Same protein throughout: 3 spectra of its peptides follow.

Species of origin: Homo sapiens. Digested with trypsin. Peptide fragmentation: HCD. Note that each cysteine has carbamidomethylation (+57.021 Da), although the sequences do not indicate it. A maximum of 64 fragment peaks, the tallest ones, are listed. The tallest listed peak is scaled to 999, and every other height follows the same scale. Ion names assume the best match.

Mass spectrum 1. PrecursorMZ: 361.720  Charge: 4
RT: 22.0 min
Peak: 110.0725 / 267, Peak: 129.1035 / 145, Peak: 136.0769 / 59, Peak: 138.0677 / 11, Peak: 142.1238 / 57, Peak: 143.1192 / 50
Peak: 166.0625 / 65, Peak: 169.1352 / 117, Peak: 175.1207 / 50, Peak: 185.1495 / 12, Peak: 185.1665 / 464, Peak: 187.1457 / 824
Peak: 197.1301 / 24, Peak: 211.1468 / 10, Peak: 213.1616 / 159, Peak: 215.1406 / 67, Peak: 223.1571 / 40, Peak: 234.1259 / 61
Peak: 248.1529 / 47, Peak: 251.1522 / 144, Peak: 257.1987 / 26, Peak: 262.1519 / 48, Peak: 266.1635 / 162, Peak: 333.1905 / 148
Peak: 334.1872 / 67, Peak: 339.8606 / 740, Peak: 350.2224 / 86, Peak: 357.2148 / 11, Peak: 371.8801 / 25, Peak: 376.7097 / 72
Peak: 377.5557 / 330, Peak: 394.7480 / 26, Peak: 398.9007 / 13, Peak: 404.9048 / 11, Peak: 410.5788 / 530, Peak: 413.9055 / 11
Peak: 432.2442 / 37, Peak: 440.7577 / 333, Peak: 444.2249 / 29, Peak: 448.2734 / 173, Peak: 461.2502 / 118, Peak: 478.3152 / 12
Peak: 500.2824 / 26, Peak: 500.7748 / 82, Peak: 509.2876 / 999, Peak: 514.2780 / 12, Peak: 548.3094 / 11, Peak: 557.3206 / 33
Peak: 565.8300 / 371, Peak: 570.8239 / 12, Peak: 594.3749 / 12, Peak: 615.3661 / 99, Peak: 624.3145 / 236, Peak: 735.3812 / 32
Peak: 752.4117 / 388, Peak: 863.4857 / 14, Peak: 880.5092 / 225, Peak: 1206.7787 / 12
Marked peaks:
| m/z | ion |
|---|---|
| 509.2876 | y8^2+ |
| 187.1457 | a2 |
| 339.8606 | y8^3+ |
| 410.5788 | y10^3+ |
| 185.1665 | IV-CO internal |
| 752.4117 | y6 |
| 565.8300 | y9^2+ |
| 440.7577 | y7^2+ |
| 377.5557 | y9^3+ |
| 110.0725 | imm(H) |
| 624.3145 | y5 |
| 880.5092 | y7 |
| 448.2734 | y11^3+ |
| 266.1635 | HK internal |
| 213.1616 | IV internal |
| 333.1905 | y3 |
| 251.1522 | IH internal |
| 461.2502 | y4 |
| 615.3661 | y10^2+ |
| 350.2224 | VIH internal |
| 500.7748 | y8-NH3^2+ |
| 376.7097 | y6^2+ |
| 215.1406 | b2 |
| 136.0769 | imm(Y) |
| 175.1207 | y1 |
| 262.1519 | y2 |
| 223.1571 | IH-CO internal |
| 432.2442 | y7-NH3^2+ |
| 557.3206 | y9-NH3^2+ |
| 735.3812 | y6-NH3 |
| 444.2249 | y4-NH3 |
| 500.2824 | y8-H2O^2+ |
| 257.1987 | KK internal |
| 197.1301 | b2-H2O |
| 863.4857 | y7-NH3 |
| 478.3152 | VIHK internal |
| 357.2148 | prec-H2O^4+ |
Hits:
- TIVIHKKYQASR (0.99)

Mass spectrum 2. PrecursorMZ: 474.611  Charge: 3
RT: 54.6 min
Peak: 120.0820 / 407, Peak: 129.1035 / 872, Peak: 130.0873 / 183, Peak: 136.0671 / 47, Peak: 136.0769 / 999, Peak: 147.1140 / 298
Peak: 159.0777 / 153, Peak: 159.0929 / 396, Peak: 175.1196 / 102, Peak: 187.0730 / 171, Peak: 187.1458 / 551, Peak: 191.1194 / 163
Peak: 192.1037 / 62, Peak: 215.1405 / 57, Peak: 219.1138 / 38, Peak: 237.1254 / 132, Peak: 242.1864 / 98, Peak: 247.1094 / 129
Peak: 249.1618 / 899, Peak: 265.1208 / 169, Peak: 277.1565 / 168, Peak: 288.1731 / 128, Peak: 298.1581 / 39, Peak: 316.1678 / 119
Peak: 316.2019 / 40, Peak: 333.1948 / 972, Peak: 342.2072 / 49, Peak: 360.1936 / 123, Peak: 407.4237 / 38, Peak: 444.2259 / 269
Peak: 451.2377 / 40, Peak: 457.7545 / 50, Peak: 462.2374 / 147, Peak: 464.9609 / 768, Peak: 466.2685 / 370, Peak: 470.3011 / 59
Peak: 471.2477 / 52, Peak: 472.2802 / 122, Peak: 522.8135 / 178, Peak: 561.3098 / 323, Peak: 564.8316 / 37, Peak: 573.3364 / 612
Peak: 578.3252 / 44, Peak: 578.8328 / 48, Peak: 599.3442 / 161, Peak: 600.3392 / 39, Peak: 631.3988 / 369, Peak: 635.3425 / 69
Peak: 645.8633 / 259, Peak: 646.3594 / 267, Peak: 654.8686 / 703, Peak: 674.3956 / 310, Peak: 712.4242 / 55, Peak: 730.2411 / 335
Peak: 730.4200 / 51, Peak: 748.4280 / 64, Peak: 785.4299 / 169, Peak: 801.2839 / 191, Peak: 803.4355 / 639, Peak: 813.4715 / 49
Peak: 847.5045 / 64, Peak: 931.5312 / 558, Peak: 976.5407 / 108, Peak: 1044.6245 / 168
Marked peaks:
| m/z | ion |
|---|---|
| 136.0769 | imm(Y) |
| 333.1948 | y2 |
| 249.1618 | a2 |
| 129.1035 | y1-H2O |
| 654.8686 | y10^2+ |
| 803.4355 | y6 |
| 573.3364 | y9^2+ |
| 931.5312 | y7 |
| 187.1458 | TL-CO internal |
| 159.0929 | imm(W) |
| 466.2685 | y7^2+ |
| 561.3098 | y4 |
| 674.3956 | y5 |
| 147.1140 | y1 |
| 444.2259 | y3-H2O |
| 646.3594 | y10-NH3^2+ |
| 645.8633 | y10-H2O^2+ |
| 130.0873 | y1-NH3 |
| 522.8135 | y8^2+ |
| 785.4299 | y6-H2O |
| 265.1208 | YT internal |
| 1044.6245 | y8 |
| 277.1565 | b2 |
| 462.2374 | y3 |
| 237.1254 | YT-CO internal |
| 247.1094 | YT-H2O internal |
| 360.1936 | b3-H2O |
| 472.2802 | b8-NH3^2+ |
| 316.1678 | y2-NH3 |
| 242.1864 | LK internal |
| 748.4280 | b6 |
| 470.3011 | KEIV internal |
| 215.1405 | TL internal |
| 471.2477 | EIVE internal |
| 730.4200 | b6-H2O |
| 457.7545 | y7-NH3^2+ |
| 342.2072 | EIV internal |
Hits:
- IYTLKEIVEWK (0.99)

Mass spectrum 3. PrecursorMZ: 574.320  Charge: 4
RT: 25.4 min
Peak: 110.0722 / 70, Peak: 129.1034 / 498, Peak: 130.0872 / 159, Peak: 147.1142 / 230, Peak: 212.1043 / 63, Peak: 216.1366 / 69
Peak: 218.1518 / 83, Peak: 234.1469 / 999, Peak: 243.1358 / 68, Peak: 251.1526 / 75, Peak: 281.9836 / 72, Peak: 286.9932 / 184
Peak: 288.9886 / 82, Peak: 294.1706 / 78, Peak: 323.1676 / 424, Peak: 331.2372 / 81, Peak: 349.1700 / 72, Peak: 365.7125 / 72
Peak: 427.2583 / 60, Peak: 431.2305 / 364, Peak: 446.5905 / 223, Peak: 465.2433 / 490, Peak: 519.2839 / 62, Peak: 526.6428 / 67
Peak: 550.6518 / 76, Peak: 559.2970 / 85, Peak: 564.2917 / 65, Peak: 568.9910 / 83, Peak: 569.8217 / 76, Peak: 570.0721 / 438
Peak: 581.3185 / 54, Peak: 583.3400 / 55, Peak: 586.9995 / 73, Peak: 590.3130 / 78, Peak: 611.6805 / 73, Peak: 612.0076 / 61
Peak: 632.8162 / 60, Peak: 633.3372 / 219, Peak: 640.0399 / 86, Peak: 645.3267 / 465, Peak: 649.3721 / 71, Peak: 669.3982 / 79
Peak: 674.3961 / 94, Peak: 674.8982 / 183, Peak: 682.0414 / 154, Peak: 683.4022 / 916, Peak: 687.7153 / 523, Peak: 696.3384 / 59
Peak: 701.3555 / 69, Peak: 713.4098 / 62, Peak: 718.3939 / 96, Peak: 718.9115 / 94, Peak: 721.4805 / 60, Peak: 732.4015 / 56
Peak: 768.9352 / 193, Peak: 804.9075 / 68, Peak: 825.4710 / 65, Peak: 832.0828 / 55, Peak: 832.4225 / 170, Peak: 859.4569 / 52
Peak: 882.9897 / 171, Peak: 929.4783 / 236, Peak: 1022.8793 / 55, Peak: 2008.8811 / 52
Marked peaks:
| m/z | ion |
|---|---|
| 234.1469 | y2 |
| 683.4022 | b11^2+ |
| 687.7153 | b18^3+ |
| 129.1034 | y1-H2O |
| 465.2433 | y9^2+ |
| 645.3267 | b5 |
| 570.0721 | prec-NH3^4+ |
| 323.1676 | b5^2+ |
| 431.2305 | b3 |
| 929.4783 | y9 |
| 147.1142 | y1 |
| 768.9352 | y14^2+ |
| 882.9897 | y16^2+ |
| 832.4225 | y8 |
| 130.0872 | y1-NH3 |
| 674.3961 | b11-H2O^2+ |
| 568.9910 | b14^3+ |
| 590.3130 | y6 |
| 294.1706 | b2 |
| 569.8217 | prec-H2O^4+ |
| 550.6518 | y15^3+ |
| 251.1526 | LH internal |
| 611.6805 | b16^3+ |
| 649.3721 | b17^3+ |
| 110.0722 | imm(H) |
| 216.1366 | y2-H2O |
| 701.3555 | y7-NH3 |
| 825.4710 | y15^2+ |
| 212.1043 | PN internal |
| 519.2839 | y5 |
| 859.4569 | b7 |
Hits:
- RHHVDITKKLHPNQAGLDSK (0.99)

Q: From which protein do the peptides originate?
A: Protein THEMIS (THEMIS, Q8N1K5).

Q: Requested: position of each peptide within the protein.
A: IYTLKEIVEWK (181-191), TIVIHKKYQASR (306-317), RHHVDITKKLHPNQAGLDSK (587-606).

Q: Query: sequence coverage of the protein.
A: They account for 43 of the protein's 641 residues (7%).